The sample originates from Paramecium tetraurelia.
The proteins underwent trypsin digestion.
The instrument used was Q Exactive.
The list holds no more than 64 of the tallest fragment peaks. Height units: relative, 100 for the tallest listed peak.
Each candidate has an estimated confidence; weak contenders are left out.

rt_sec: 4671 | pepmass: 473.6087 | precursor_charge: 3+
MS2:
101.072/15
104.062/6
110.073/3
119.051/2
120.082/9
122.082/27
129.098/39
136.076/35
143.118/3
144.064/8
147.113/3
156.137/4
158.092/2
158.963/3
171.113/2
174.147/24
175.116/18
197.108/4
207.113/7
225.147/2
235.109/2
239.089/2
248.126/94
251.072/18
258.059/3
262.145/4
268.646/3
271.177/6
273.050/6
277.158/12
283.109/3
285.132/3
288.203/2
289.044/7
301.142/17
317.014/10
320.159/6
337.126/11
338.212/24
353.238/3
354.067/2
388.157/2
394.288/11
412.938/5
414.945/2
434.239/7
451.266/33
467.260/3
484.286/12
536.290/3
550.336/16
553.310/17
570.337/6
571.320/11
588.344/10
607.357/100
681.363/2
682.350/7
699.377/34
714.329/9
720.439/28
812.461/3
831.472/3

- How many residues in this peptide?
  The peptide has 13 residues.

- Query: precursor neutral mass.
  1417.804 Da, obtained as 3 × (m/z − 1.00728).

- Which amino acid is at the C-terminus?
  Arginine, written R.

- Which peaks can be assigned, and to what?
  101.072 (imm(Q)), 136.076 (imm(Y)), 143.118 (GL-CO internal), 158.092 (y1-NH3), 171.113 (GL internal), 175.116 (y1), 271.177 (y2-NH3), 277.158 (b6-H2O++), 288.203 (y2), 320.159 (GVY internal), 434.239 (y3-NH3), 451.266 (y3), 467.260 (b5-NH3), 484.286 (b5), 550.336 (y4), 553.310 (b6-H2O), 571.320 (b6), 607.357 (y5), 681.363 (b7-H2O), 682.350 (b7-NH3), 699.377 (b7), 720.439 (y6), 812.461 (b8), 831.472 (y7-NH3)

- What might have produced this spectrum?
  KGLNASQIGVYLR
How sure: confident
Alternatives: none in contention